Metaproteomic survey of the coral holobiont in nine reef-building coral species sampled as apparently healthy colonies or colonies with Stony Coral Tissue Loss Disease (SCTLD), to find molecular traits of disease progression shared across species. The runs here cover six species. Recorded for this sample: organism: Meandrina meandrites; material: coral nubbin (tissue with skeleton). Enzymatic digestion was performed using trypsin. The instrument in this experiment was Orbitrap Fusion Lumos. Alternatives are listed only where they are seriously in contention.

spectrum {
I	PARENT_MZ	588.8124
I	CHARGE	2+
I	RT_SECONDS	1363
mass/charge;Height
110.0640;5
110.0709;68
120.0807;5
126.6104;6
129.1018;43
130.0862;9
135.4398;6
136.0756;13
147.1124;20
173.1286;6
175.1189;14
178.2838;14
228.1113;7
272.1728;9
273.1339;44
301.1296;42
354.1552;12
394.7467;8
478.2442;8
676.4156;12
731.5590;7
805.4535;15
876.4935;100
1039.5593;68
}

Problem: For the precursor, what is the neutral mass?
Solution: (m/z − 1.00728) × 2 = 1175.610 Da.

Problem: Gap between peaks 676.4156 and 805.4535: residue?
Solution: The two peaks differ by 129.0379; this matches glutamate (E), residue mass 129.0426.

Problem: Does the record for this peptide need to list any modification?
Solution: Modifications to report: none.

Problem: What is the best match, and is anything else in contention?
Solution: HYAELYKPR
ID confidence: near certain

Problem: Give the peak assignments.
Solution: 110.0709: H immonium, 136.0756: Y immonium, 175.1189: y(1)+, 272.1728: y(2)+, 273.1339: a(2)+, 301.1296: b(2)+, 354.1552: b(3)-H2O+, 676.4156: y(5)+, 805.4535: y(6)+, 876.4935: y(7)+, 1039.5593: y(8)+

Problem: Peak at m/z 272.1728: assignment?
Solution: The peak at m/z 272.1728 is assigned to y(2)+, which represents the last 2 residues (PR), charge 1+.

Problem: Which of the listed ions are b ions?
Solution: b2.